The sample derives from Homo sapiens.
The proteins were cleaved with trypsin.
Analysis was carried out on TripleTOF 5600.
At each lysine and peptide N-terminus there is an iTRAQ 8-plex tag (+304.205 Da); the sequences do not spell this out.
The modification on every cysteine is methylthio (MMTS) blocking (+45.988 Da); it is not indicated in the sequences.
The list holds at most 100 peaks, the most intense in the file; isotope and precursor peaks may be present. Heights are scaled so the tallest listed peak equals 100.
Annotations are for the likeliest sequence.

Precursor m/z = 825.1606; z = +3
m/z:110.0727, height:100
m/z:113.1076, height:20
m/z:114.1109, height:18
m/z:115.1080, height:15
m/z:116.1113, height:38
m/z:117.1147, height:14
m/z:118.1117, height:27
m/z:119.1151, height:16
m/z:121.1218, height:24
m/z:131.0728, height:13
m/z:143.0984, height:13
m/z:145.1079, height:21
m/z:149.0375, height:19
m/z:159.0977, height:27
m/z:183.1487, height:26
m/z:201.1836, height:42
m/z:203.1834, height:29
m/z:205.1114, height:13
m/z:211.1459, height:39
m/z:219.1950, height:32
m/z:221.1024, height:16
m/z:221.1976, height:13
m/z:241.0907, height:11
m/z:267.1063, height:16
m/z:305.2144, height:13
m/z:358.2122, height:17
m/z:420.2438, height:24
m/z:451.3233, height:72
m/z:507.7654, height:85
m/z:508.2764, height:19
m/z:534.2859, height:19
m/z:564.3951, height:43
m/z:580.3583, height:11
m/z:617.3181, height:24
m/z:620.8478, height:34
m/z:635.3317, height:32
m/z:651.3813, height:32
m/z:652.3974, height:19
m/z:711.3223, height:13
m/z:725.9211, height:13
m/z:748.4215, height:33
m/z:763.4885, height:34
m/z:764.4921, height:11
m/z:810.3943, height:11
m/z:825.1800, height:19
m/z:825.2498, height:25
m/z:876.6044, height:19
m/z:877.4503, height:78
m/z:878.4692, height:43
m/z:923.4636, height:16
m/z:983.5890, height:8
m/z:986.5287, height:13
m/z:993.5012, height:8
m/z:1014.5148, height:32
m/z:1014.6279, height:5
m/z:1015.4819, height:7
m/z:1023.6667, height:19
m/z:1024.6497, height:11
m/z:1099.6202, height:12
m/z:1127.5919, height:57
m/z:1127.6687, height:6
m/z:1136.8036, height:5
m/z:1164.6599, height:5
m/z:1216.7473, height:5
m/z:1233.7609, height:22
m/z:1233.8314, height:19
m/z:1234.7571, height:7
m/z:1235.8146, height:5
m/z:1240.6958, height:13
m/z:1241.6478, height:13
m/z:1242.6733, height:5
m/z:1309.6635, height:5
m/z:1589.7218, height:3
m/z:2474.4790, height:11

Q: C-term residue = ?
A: K = lysine.

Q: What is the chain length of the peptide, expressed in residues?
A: 16 residues.

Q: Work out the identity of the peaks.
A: 451.3233 (y1+), 564.3951 (y2+), 763.4885 (y4+), 876.6044 (y5+), 1023.6667 (y6+), 420.2438 (b1+), 534.2859 (b2+), 635.3317 (b3+), 748.4215 (b4+), 877.4503 (b5+), 1014.5148 (b6+), 507.7654 (b6++), 1127.5919 (b7+), 1240.6958 (b8+), 620.8478 (b8++), 725.9211 (b10++), 1216.7473 (y8-NH3+), 617.3181 (b3-H2O+), 986.5287 (a6+), 183.1487 (int LP-CO), 211.1459 (int LP), 358.2122 (int PLF), 110.0727 (Imm-H), 305.2144 (cleaved tag), 113.1076 (tag reporter), 114.1109 (tag reporter), 115.1080 (tag reporter), 116.1113 (tag reporter), 117.1147 (tag reporter), 118.1117 (tag reporter), 119.1151 (tag reporter), 121.1218 (tag reporter), 764.4921 (y4+ 13C)

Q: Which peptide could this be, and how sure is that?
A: DNTIEHLLPLFLAQLK
Assignment confidence: 99%
Alternatives: -

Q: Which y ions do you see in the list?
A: y1, y2, y4, y5 and y6.